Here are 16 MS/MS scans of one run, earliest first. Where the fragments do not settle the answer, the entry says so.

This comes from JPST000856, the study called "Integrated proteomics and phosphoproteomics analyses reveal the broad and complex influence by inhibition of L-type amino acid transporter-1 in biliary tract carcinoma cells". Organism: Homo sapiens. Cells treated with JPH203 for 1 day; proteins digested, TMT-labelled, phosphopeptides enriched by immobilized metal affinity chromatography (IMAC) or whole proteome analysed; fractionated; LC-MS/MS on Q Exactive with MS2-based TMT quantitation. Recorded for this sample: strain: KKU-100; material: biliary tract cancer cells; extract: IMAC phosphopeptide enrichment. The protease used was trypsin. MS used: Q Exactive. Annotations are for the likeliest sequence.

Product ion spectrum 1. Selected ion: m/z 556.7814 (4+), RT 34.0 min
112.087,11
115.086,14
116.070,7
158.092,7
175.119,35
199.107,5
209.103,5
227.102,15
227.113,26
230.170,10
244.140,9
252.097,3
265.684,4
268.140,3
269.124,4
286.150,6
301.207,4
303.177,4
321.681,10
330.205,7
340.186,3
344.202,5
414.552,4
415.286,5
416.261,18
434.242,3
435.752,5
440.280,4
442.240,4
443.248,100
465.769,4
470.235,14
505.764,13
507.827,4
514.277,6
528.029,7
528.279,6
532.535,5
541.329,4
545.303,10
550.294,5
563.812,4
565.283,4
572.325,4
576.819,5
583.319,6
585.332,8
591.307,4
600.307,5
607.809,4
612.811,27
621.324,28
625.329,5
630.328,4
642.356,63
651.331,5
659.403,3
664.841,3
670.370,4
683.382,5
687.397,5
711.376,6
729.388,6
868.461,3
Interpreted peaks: Imm-R-NH3 (112.087) | y(1)-NH3 (158.092) | y(1) (175.119) | PE-CO internal (199.107) | PE internal (227.102) | cleaved tag (230.170) | SR internal (244.140) | y(2)-NH3 (286.150) | b(1) (301.207) | y(2) (303.177) | y(5) 2+ (321.681) | PEI internal (340.186) | b(4) 2+ (344.202) | y(3) (416.261) | y(7)-H2O 2+ (434.242) | b(2)-NH3 (440.280) | y(7) 2+ (443.248) | SRPE internal (470.235) | b(7)-H3PO4 2+ (514.277) | y(4)-NH3 (528.279) | b(3)-NH3 (541.329) | y(4) (545.303) | y(9) 2+ (550.294) | b(8)-H3PO4 2+ (563.812) | y(10) 2+ (607.809) | b(9)-H3PO4 2+ (621.324) | y(5)-NH3 (625.329) | y(5) (642.356) | a(4) (659.403) | b(10)-H3PO4 2+ (664.841) | b(4)-NH3 (670.370) | b(4) (687.397) | y(7)-NH3 (868.461)
Ranked matches: {"(tmt)-ARTES(ph)RDVDSRPEIQR": "98%"}

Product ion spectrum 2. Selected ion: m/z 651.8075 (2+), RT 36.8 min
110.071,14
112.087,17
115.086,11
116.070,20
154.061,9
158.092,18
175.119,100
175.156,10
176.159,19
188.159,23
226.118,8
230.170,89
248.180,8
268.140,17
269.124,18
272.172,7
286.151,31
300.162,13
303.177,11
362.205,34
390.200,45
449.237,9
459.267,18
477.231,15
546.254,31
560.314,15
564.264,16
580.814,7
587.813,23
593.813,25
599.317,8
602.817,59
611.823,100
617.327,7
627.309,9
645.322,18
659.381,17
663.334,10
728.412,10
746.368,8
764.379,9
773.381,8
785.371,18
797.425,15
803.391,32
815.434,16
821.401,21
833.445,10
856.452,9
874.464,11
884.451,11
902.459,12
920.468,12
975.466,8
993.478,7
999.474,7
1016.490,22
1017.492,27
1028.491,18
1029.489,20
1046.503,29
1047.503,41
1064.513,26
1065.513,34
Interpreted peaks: Imm-R-NH3 (112.087) | y(1)-NH3 (158.092) | y(1) (175.119) | cleaved tag (230.170) | y(2)-NH3 (286.151) | y(2) (303.177) | a(1) (362.205) | b(1) (390.200) | a(2) (449.237) | y(4) (459.267) | b(2) (477.231) | b(3)-H3PO4 (546.254) | y(5) (560.314) | precursor-H3PO4 2+ (602.817) | b(4)-H3PO4 (645.322) | y(6) (659.381) | b(5)-H3PO4 (746.368) | b(6)-H3PO4 (803.391) | y(8)-H3PO4 (815.434) | b(7)-H3PO4 (902.459)
Ranked matches: {"(tmt)-C(cam)SS(ph)VTGVQR": "75%", "(tmt)-C(cam)SSVT(ph)GVQR": "20%"}

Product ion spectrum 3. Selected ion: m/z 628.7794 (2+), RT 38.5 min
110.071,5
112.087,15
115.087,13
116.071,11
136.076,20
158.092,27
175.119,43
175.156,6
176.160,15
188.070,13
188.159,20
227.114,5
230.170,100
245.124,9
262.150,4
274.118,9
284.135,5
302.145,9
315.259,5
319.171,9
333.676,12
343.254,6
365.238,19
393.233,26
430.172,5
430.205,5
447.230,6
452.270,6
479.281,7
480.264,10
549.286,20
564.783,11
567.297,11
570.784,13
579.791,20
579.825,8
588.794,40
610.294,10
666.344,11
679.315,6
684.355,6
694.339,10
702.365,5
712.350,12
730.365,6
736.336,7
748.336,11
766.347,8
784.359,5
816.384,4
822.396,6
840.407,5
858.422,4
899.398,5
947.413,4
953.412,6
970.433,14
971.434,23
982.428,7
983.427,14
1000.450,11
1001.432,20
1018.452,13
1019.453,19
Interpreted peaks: Imm-R-NH3 (112.087) | Imm-Y (136.076) | y(1)-NH3 (158.092) | y(1) (175.119) | cleaved tag (230.170) | y(2)-NH3 (245.124) | y(2) (262.150) | y(3)-NH3 (302.145) | y(3) (319.171) | a(1) (365.238) | b(1) (393.233) | y(4)-NH3 (430.205) | y(4) (447.230) | a(2) (452.270) | b(2) (480.264) | b(3)-H3PO4 (549.286) | precursor-H3PO4 2+ (579.791) | y(5) (610.294) | y(6)-H3PO4 (679.315) | b(4)-H3PO4 (712.350) | y(7)-H3PO4 (766.347) | b(5)-H3PO4 (840.407)
Ranked matches: {"(tmt)-YSS(ph)YQGSR": "99%"}

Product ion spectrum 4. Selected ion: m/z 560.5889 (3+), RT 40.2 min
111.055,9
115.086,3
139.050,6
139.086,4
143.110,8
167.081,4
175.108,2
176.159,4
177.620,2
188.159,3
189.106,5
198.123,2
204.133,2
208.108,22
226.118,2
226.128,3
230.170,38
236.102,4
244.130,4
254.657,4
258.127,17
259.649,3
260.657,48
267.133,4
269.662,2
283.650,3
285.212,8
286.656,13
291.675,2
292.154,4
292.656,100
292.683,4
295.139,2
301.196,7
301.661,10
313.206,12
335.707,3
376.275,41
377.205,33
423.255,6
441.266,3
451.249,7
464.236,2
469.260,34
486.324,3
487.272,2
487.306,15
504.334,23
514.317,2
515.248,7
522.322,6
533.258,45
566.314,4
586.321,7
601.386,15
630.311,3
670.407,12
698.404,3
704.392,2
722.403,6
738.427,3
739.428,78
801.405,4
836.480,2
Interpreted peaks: cleaved tag (230.170) | y(3)-NH3 2+ (292.683) | y(3) 2+ (301.196) | y(4)-H3PO4 2+ (335.707) | y(1) (376.275) | b(1) (377.205) | b(2) (464.236) | y(2)-H2O (486.324) | y(2)-NH3 (487.306) | y(2) (504.334) | b(3)-H3PO4 (533.258) | y(3) (601.386) | b(4)-H3PO4 (630.311) | y(4)-H3PO4 (670.407)
Ranked matches: {"(tmt)-M(ox)SS(ph)PPSS(ph)PQK(tmt)": "95%"}

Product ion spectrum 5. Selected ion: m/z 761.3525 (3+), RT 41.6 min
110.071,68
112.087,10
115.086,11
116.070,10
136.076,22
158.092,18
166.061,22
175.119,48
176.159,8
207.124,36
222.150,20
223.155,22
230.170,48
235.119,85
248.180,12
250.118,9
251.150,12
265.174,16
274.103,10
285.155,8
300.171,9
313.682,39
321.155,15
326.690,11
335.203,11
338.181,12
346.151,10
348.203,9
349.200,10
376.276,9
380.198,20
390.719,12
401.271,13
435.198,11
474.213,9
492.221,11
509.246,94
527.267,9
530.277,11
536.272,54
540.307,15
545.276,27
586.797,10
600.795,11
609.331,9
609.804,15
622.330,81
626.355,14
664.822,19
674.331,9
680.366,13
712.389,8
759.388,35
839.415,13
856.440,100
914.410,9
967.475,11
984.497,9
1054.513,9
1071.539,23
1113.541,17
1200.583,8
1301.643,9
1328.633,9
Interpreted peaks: Imm-H (110.071) | Imm-R-NH3 (112.087) | Imm-Y (136.076) | y(1)-NH3 (158.092) | y(1) (175.119) | PH-CO internal (207.124) | b(2) 2+ (222.150) | HI-CO internal (223.155) | cleaved tag (230.170) | PH internal (235.119) | HI internal (251.150) | SAD internal (274.103) | IGN internal (285.155) | b(4)-H3PO4 2+ (313.682) | y(2)-NH3 (321.155) | y(2) (338.181) | PHI internal (348.203) | b(5)-H3PO4 2+ (349.200) | y(6) 2+ (380.198) | y(3)-NH3 (435.198) | EQPH internal (492.221) | y(4) (509.246) | b(9)-H3PO4 2+ (536.272) | b(3)-NH3 (540.307) | b(10)-H3PO4 2+ (600.795) | y(5) (622.330) | b(4)-H3PO4 (626.355) | b(11)-H3PO4 2+ (664.822) | y(6) (759.388) | y(7)-NH3 (839.415) | y(7) (856.440) | y(8)-NH3 (967.475) | y(8) (984.497) | b(9)-H3PO4 (1071.539) | y(9) (1113.541) | b(10)-H3PO4 (1200.583) | b(11)-H3PO4 (1328.633)
Ranked matches: {"(tmt)-GRNS(ph)ATSADEQPHIGNYR": "99%"}

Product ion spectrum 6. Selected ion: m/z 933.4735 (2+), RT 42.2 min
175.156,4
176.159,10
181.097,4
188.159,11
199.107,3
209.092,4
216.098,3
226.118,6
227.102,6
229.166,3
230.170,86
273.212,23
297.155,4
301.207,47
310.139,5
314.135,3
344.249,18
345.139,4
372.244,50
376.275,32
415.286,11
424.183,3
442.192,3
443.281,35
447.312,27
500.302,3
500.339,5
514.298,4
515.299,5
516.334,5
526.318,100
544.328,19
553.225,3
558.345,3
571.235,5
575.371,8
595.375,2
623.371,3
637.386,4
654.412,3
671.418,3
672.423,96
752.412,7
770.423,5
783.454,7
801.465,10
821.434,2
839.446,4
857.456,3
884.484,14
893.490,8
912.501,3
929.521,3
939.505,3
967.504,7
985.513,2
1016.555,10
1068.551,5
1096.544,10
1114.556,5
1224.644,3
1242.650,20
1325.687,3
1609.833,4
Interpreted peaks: PE-CO internal (199.107) | PE-H2O internal (209.092) | SQ internal (216.098) | PQ internal (226.118) | PE internal (227.102) | cleaved tag (230.170) | a(1) (273.212) | PQA internal (297.155) | b(1) (301.207) | PES internal (314.135) | a(2) (344.249) | ESQ internal (345.139) | b(2) (372.244) | y(1) (376.275) | a(3) (415.286) | PESQ internal (442.192) | b(3) (443.281) | y(2) (447.312) | b(4)-H3PO4 (526.318) | y(3)-NH3 (558.345) | PESQE internal (571.235) | y(3) (575.371) | b(5)-H3PO4 (623.371) | y(4)-H2O (654.412) | y(4) (672.423) | b(6)-H3PO4 (752.412) | y(5)-H2O (783.454) | y(5) (801.465) | b(7)-H3PO4 (839.446) | precursor-H3PO4 2+ (884.484) | y(6)-NH3 (912.501) | y(6) (929.521) | b(8)-H3PO4 (967.504) | y(7) (1016.555) | b(9)-H3PO4 (1096.544) | y(9)-H2O (1224.644) | y(9) (1242.650) | y(10)-H3PO4 (1325.687)
Ranked matches: {"(tmt)-AAAT(ph)PESQEPQAK(tmt)": "95%"}

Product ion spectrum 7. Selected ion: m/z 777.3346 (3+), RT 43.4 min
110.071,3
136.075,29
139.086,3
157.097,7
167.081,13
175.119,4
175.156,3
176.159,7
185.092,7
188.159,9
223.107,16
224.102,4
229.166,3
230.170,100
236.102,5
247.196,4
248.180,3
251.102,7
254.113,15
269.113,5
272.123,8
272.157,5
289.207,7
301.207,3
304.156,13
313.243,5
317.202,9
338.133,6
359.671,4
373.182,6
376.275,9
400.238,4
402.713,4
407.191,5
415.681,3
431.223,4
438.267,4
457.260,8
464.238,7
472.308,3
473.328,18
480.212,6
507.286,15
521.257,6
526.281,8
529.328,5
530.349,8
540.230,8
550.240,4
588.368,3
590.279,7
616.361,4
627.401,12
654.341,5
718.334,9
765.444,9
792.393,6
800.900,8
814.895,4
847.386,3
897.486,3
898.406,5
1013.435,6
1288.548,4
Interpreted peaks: Imm-Y (136.075) | cleaved tag (230.170) | y(2)-H2O (251.102) | y(2) (269.113) | a(1) (289.207) | b(1) (317.202) | y(3)-H2O (338.133) | b(2)-CH4SO (400.238) | b(3)-CH4SO (457.260) | b(2) (464.238) | b(3) (521.257) | y(5) (540.230) | b(4)-H3PO4 (590.279) | b(5)-H3PO4 (718.334) | b(6)-H3PO4 (847.386) | y(6) (897.486)
Ranked matches: {"(tmt)-SM(ox)GS(ph)QEDDSGNK(tmt)PSSYS": "95%"}

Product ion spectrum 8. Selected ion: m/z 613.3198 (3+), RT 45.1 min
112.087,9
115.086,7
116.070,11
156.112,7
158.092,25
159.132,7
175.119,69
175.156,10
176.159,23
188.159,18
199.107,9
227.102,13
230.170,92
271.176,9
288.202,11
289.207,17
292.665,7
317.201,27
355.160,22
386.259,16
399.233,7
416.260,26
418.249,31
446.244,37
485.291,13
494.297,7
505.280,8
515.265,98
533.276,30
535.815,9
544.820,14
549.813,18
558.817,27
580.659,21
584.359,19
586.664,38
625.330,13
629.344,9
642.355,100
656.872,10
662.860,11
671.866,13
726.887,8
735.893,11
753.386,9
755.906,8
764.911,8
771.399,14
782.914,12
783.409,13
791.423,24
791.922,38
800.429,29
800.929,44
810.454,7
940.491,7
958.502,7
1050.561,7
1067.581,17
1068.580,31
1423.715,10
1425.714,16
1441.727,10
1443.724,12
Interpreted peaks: Imm-R-NH3 (112.087) | y(1)-NH3 (158.092) | y(1) (175.119) | EP-CO internal (199.107) | EP internal (227.102) | cleaved tag (230.170) | y(2)-NH3 (271.176) | y(2) (288.202) | a(1) (289.207) | b(1) (317.201) | PEQ internal (355.160) | y(3)-NH3 (399.233) | y(3) (416.260) | a(2) (418.249) | b(2) (446.244) | b(5)-H3PO4 2+ (485.291) | b(3)-H3PO4 (515.265) | b(6)-H3PO4 2+ (549.813) | precursor-H3PO4 3+ (580.659) | PK(tmt)E internal (584.359) | y(5)-NH3 (625.330) | y(5) (642.355) | b(8)-H3PO4 2+ (662.860) | b(9)-H3PO4 2+ (726.887) | y(6)-H2O (753.386) | y(6) (771.399) | PK(tmt)EPE internal (810.454)
Ranked matches: {"(tmt)-SES(ph)PK(tmt)EPEQLR": "99%"}

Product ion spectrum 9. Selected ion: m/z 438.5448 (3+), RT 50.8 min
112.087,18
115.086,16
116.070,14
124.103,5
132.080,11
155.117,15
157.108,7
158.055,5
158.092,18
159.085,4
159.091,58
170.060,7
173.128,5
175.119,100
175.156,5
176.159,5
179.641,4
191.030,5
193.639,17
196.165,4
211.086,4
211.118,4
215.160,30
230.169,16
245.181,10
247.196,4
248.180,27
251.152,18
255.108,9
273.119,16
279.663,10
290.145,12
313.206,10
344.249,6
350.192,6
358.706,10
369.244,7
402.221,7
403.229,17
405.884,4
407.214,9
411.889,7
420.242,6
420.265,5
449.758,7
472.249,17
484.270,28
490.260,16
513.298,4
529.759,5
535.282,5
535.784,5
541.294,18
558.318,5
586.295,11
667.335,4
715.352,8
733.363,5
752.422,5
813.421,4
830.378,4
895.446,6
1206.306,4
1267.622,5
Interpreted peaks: Imm-R-NH3 (112.087) | y(1)-H2O (157.108) | y(1)-NH3 (158.092) | Imm-W (159.091) | y(1) (175.119) | b(1) 2+ (193.639) | cleaved tag (230.169) | b(2) 2+ (251.152) | y(2)-NH3 (273.119) | b(3) 2+ (279.663) | y(2) (290.145) | y(3) (403.229) | precursor-H3PO4 3+ (405.884) | b(5)-H3PO4 2+ (407.214) | y(4)-H3PO4 (472.249) | b(2)-NH3 (484.270) | b(3)-NH3 (541.294) | b(3) (558.318) | y(6)-H3PO4 (715.352) | b(5)-H3PO4 (813.421) | y(7)-H3PO4 (830.378)
Ranked matches: {"(tmt)-RDGWS(ph)LDR": "99%"}

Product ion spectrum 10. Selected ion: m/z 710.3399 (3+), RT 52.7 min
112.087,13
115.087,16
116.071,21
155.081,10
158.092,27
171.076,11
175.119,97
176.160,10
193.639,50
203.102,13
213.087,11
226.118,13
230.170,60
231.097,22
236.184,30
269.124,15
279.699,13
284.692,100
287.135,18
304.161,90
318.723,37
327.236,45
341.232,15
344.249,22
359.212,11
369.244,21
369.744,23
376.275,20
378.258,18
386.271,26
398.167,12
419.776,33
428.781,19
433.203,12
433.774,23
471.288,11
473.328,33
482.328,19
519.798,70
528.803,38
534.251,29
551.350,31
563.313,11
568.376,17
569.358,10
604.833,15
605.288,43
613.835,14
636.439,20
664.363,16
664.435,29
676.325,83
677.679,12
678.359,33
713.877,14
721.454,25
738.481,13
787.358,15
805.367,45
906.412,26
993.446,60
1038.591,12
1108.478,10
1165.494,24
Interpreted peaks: Imm-R-NH3 (112.087) | y(1)-NH3 (158.092) | y(1) (175.119) | b(1) 2+ (193.639) | TE-CO internal (203.102) | TE-H2O internal (213.087) | cleaved tag (230.170) | TE internal (231.097) | b(3)-H3PO4 2+ (284.692) | y(2)-NH3 (287.135) | y(2) (304.161) | b(4)-H3PO4 2+ (341.232) | b(5)-H3PO4 2+ (369.744) | b(1) (386.271) | y(3) (433.203) | b(6)-H3PO4 2+ (433.774) | b(2)-NH3 (482.328) | b(8)-H3PO4 2+ (519.798) | y(4) (534.251) | b(9)-H3PO4 2+ (563.313) | b(3)-H3PO4 (568.376) | y(5) (605.288) | b(10)-H3PO4 2+ (613.835) | y(6) (676.325) | precursor-H3PO4 3+ (677.679) | b(11)-H3PO4 2+ (678.359) | b(12)-H3PO4 2+ (713.877) | b(5)-H3PO4 (738.481) | y(7)-H2O (787.358) | y(7) (805.367) | y(8) (906.412) | y(9) (993.446) | b(8)-H3PO4 (1038.591) | y(10) (1108.478) | y(11) (1165.494)
Ranked matches: {"(tmt)-RLS(ph)LGQGDSTEAATEER": "99%"}

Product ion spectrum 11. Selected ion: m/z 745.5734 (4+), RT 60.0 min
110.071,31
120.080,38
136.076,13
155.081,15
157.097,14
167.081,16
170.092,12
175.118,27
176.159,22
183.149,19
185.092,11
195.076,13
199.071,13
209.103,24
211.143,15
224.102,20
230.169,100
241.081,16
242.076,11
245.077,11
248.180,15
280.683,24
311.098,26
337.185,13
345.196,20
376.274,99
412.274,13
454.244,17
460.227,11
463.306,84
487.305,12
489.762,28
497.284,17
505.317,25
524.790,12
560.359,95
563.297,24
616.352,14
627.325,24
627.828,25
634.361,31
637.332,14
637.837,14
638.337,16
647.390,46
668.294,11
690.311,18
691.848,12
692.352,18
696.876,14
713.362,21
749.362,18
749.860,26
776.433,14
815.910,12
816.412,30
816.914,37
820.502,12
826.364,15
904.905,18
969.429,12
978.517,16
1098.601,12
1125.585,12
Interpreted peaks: Imm-F (120.080) | Imm-Y (136.076) | cleaved tag (230.169) | y(3) 2+ (280.683) | y(1) (376.274) | b(6) 2+ (454.244) | y(2) (463.306) | b(7) 2+ (489.762) | y(3) (560.359) | b(8) 2+ (563.297) | b(9) 2+ (627.325) | b(9) 2+ isotope (627.828) | y(4) (647.390) | b(10) 2+ (691.848) | b(10) 2+ isotope (692.352) | b(11) 2+ (749.362) | b(11) 2+ isotope (749.860) | y(5) (776.433) | b(7) (978.517) | b(8) (1125.585)
Ranked matches: {"(tmt)-RTEGYAAFQEDS(ph)S(ph)GDEAESPSK(tmt)": "98%"}

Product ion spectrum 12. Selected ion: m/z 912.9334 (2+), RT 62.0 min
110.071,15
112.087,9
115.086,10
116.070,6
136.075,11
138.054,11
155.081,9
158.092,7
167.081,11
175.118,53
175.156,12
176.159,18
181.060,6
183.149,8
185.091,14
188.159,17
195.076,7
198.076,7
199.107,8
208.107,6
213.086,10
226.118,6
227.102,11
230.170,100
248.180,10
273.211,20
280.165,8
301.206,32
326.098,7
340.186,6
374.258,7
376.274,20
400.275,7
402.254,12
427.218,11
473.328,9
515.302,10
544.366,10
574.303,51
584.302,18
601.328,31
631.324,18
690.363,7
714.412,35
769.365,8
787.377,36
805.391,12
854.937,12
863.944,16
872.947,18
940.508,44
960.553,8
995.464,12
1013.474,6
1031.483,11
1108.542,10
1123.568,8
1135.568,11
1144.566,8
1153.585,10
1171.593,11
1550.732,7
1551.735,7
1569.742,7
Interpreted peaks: Imm-R-NH3 (112.087) | y(1)-NH3 (158.092) | PS-H2O internal (167.081) | y(1) (175.118) | PS internal (185.091) | PE-CO internal (199.107) | PE internal (227.102) | cleaved tag (230.170) | a(1) (273.211) | b(1) (301.206) | PEL internal (340.186) | a(2) (374.258) | b(2) (402.254) | ELPS internal (427.218) | b(4) (574.303) | y(5)-NH3 (584.302) | y(5) (601.328) | b(5) (631.324) | y(6) (714.412) | b(7)-H3PO4 (787.377) | precursor-H3PO4 2+ (863.944) | y(8) (940.508) | b(9)-H3PO4 (1013.474) | y(11)-H3PO4 (1153.585)
Ranked matches: {"(tmt)-ATGDGSS(ph)PELPSLER": "85%", "(tmt)-ATGDGS(ph)SPELPSLER": "10%"}

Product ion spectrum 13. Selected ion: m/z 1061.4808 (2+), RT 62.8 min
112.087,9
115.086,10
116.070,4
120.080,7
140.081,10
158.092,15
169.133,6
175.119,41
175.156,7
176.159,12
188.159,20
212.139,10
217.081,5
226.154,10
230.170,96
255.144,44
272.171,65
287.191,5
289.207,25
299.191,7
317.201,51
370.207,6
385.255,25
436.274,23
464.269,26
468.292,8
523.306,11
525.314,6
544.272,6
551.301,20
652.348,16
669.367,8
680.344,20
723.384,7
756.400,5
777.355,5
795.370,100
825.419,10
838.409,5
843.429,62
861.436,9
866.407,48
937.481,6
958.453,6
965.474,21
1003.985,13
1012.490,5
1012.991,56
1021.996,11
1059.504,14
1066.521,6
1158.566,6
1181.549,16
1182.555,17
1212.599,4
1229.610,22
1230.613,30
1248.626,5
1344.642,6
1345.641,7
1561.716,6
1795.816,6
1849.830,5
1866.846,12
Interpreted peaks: Imm-R-NH3 (112.087) | Imm-F (120.080) | y(1)-NH3 (158.092) | y(1) (175.119) | SE internal (217.081) | cleaved tag (230.170) | y(2)-NH3 (255.144) | y(2) (272.171) | a(1) (289.207) | b(1) (317.201) | y(3) (385.255) | a(2) (436.274) | b(2) (464.269) | y(4)-H3PO4 (468.292) | a(3) (523.306) | y(5)-H3PO4 (525.314) | b(3) (551.301) | a(4) (652.348) | y(7)-H3PO4 (669.367) | b(4) (680.344) | y(8)-H3PO4 (756.400) | b(5)-H2O (777.355) | b(5) (795.370) | a(6) (838.409) | y(9)-H3PO4 (843.429) | b(6) (866.407) | a(7) (937.481) | y(10)-H3PO4 (958.453) | b(7) (965.474) | precursor-H3PO4 2+ (1012.490) | y(11)-H3PO4 (1059.504) | b(8) (1066.521) | y(12)-H3PO4 (1158.566) | b(9) (1181.549) | b(9) isotope (1182.555) | y(13)-H3PO4 (1229.610) | y(13)-H3PO4 isotope (1230.613) | y(14)-H3PO4 (1344.642) | y(14)-H3PO4 isotope (1345.641)
Ranked matches: {"(tmt)-SFSEDAVTDSSGSGT(ph)LPR": "95%"}

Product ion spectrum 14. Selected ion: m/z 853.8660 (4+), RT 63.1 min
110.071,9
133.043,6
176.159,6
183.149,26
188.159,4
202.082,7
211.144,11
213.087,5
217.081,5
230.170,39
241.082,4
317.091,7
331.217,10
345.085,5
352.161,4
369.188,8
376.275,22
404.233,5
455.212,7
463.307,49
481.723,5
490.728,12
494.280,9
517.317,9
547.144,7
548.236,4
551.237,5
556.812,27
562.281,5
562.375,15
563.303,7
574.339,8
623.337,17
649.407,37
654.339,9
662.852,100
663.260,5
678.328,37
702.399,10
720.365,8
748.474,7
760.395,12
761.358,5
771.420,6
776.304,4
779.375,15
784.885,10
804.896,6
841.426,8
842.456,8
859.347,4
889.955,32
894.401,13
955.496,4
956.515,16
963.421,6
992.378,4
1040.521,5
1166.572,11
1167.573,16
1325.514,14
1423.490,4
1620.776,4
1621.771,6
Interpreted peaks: Imm-H (110.071) | Imm-C(cam) (133.043) | IP-CO internal (183.149) | IP internal (211.144) | DP internal (213.087) | DT internal (217.081) | cleaved tag (230.170) | b(1) (331.217) | PDR internal (369.188) | y(1) (376.275) | PLED internal (455.212) | y(2) (463.307) | b(2) (494.280) | YS(ph)DT internal (547.144) | y(7) 2+ (556.812) | b(3)-H3PO4 (563.303) | y(3) (623.337) | y(9)-NH3 2+ (654.339) | y(9) 2+ (662.852) | b(4)-H3PO4 (678.328) | y(10) 2+ (720.365) | y(4) (760.395) | b(4) (776.304) | b(5)-H3PO4 (779.375) | y(11) 2+ (784.885) | y(12) 2+ (841.426) | b(5)-H2O (859.347) | y(13) 2+ (889.955) | b(6)-H3PO4 (894.401) | y(6) (956.515) | b(6) (992.378) | b(10)-H3PO4 (1423.490)
Ranked matches: {"(tmt)-TYS(ph)DTDSC(cam)S(ph)DIPLEDPDRPVHC(cam)SK(tmt)": "65%", "(tmt)-TYS(ph)DTDS(ph)C(cam)SDIPLEDPDRPVHC(cam)SK(tmt)": "30%"}

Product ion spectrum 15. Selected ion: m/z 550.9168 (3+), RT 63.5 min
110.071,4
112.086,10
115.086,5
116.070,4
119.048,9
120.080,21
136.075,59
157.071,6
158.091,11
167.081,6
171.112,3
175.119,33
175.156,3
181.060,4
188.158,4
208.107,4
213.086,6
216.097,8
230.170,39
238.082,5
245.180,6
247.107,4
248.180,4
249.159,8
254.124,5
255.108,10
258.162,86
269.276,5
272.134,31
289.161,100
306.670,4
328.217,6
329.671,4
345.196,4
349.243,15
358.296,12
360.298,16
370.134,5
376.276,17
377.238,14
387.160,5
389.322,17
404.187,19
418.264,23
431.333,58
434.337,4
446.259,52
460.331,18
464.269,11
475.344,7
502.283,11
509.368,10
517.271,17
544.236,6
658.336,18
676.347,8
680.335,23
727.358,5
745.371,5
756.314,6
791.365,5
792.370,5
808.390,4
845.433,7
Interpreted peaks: Imm-R-NH3 (112.086) | Imm-F (120.080) | Imm-Y (136.075) | y(1)-NH3 (158.091) | y(1) (175.119) | PD internal (213.086) | SQ internal (216.097) | cleaved tag (230.170) | y(2)-NH3 (272.134) | y(2) (289.161) | a(1) (349.243) | b(1) (377.238) | y(3)-NH3 (387.160) | y(3) (404.187) | b(2)-H3PO4 (446.259) | y(4) (517.271) | b(2) (544.236) | b(4)-H3PO4 (658.336) | y(5) (680.335) | b(5)-H3PO4 (745.371) | b(4) (756.314) | y(6)-NH3 (791.365) | y(6) (808.390)
Ranked matches: {"(tmt)-FS(ph)PDSQYIDNR": "99%"}

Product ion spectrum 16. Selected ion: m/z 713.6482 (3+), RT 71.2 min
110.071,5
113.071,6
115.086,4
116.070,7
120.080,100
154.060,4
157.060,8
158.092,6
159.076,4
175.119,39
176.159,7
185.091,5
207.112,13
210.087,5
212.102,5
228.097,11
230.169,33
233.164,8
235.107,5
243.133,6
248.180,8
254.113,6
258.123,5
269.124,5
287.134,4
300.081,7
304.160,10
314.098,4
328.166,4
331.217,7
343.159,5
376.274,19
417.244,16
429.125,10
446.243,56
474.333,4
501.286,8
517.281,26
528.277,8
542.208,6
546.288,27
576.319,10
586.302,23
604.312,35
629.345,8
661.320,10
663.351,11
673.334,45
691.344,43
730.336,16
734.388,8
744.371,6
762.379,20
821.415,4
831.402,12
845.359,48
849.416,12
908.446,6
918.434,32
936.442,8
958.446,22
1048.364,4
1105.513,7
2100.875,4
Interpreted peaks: Imm-F (120.080) | y(1)-NH3 (158.092) | AS internal (159.076) | y(1) (175.119) | SF-CO internal (207.112) | cleaved tag (230.169) | SF internal (235.107) | EL internal (243.133) | y(2)-NH3 (287.134) | y(2) (304.160) | b(1) (331.217) | y(3) (417.244) | b(2) (446.243) | b(3) (517.281) | y(4)-H2O (528.277) | y(4) (546.288) | a(4) (576.319) | b(4)-H2O (586.302) | b(4) (604.312) | y(5) (661.320) | a(5) (663.351) | b(5)-H2O (673.334) | b(5) (691.344) | y(6)-H3PO4 (730.336) | a(6) (734.388) | b(6)-H2O (744.371) | b(6) (762.379) | a(7) (821.415) | b(7)-H2O (831.402) | y(7)-H3PO4 (845.359) | b(7) (849.416) | a(8) (908.446) | b(8)-H2O (918.434) | b(8) (936.442) | y(8)-H3PO4 (958.446) | y(9)-H3PO4 (1105.513)
Ranked matches: {"(tmt)-TDASSASSFLDS(ph)DELER": "99%"}